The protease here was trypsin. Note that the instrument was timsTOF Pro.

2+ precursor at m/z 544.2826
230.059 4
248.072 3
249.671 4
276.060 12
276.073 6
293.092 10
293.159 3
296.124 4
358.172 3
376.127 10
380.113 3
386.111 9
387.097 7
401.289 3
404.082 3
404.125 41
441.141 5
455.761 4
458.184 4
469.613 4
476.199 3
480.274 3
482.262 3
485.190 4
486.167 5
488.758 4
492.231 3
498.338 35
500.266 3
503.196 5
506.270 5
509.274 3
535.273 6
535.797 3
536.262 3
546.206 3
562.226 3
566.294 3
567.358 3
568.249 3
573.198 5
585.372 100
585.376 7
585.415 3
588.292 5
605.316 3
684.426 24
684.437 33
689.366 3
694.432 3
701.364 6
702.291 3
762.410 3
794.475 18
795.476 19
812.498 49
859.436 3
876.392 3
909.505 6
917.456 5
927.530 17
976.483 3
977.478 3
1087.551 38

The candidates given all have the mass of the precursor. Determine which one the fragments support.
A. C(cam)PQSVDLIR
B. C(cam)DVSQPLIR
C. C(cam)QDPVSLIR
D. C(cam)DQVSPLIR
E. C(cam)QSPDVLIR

Option D.

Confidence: 0.99
What each peak is:
mz,ion
401.289,y3
498.338,y4
249.671,y4^2+
585.372,y5
684.437,y6
812.498,y7
927.530,y8
276.060,b2
404.125,b3
503.196,b4
567.358,y5-18
794.475,y7-18
795.476,y7-17
909.505,y8-18
455.761,y8-17^2+
386.111,b3-18
387.097,b3-17
485.190,b4-18
486.167,b4-17
573.198,b5-17
248.072,a2
376.127,a3
535.273,p-18^2+
1087.551,p